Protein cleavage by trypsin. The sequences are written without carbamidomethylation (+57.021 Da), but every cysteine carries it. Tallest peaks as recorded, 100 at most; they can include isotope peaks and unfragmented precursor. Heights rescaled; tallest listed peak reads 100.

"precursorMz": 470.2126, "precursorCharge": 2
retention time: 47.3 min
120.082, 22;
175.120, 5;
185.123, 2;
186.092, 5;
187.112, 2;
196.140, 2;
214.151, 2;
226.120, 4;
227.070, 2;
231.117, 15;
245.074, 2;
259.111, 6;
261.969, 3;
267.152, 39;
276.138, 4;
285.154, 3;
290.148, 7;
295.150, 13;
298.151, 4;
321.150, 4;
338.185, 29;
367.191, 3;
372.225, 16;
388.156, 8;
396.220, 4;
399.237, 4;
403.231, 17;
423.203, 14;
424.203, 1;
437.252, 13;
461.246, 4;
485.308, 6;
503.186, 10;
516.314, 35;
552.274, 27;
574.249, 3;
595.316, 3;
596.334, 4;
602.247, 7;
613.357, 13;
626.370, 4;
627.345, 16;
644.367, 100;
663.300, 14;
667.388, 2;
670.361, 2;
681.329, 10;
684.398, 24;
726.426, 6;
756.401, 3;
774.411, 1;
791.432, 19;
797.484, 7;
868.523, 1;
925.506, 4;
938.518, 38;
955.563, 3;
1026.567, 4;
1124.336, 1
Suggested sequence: (pyro)-QFEDVYR (prob. 99%)
PTMs: cyclisation to pyroglutamate on the N-terminus
Chemical formula: C43H58N10O14
Precursor error: -2.9 ppm
Bonds covered: 5 of 6
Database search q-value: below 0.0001
Neutral mass: 938.411 Da
Peaks accounted for: 120.08: imm F, 175.12: y1, 231.12: a2, 259.11: b2, 321.15: y2-NH3, 338.19: y2, 388.16: b3, 437.25: y3, 503.19: b4, 552.27: y4, 602.25: b5, 663.30: y5-H2O, 681.33: y5